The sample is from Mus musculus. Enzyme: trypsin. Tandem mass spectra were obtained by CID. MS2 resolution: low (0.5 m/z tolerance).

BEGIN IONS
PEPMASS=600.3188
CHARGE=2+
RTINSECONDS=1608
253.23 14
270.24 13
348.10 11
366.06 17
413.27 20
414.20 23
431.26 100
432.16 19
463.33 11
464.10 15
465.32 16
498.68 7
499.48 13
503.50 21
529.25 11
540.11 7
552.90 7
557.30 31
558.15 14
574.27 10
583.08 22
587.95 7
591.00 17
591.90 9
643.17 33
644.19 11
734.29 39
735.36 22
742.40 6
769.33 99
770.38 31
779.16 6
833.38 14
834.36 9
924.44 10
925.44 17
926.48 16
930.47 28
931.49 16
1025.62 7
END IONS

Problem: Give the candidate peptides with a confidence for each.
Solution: IRGMVPDQAGR
Probability: 99%

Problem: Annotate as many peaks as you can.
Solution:
253.23,b2-NH3
270.24,b2
413.27,y4-H2O
414.20,y4-NH3
431.26,y4
432.16,y4 isotope
529.25,y5-NH3
557.30,b5
558.15,b5 isotope
643.17,y6
644.19,y6 isotope
742.40,y7
769.33,b7
770.38,b7 isotope
930.47,y9
931.49,y9 isotope
1025.62,b10

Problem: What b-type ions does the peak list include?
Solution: b2, b5, b7 and b10.

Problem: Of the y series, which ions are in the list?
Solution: y4, y6, y7 and y9.

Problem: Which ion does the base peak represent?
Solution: The signal at m/z 431.26 corresponds to y4, namely the last 4 residues (QAGR), charge 1+.

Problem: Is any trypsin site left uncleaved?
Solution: Yes; the enzyme missed 1, after R2.